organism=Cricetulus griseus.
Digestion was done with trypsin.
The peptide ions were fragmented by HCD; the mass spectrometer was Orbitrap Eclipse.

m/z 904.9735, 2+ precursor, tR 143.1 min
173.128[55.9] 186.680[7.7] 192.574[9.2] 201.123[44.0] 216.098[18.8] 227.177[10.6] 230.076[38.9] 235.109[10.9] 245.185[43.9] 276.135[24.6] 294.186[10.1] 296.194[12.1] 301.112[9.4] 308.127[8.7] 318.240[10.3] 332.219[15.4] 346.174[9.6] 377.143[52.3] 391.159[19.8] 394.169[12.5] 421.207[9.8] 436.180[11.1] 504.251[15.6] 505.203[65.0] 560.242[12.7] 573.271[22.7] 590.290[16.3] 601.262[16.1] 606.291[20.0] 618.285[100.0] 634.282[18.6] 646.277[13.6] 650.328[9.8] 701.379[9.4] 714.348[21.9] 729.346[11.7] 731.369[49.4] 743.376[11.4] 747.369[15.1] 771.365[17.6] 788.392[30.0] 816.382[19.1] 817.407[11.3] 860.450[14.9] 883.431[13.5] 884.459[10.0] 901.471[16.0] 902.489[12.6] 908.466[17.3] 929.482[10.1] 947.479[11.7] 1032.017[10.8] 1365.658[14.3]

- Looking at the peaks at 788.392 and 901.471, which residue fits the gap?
  The gap is 113.079, which matches leucine or isoleucine (L/I), residue mass 113.084.

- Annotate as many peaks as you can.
  245.185 (y2), 332.219 (y3), 908.466 (y8), 230.076 (b2), 377.143 (b3), 505.203 (b4), 618.285 (b5), 731.369 (b6), 788.392 (b7), 901.471 (b8), 227.177 (y2-H2O), 601.262 (b5-NH3), 714.348 (b6-NH3), 771.365 (b7-NH3), 590.290 (a5), 173.128 (LS-CO internal), 201.123 (LS internal), 276.135 (FQ internal), 301.112 (QDG internal), 391.159 (DFQ internal), 421.207 (GYLS internal)

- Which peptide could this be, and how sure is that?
  NDFQLIGIQDGYLSLL, almost certain, 99%

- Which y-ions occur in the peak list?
  y2, y3 and y8.

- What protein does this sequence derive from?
  Eukaryotic translation initiation factor 5A-1-like protein (H671_1g1457, A0A061IN17), residues 170 to 185 (other genes whose proteins hold it: 3).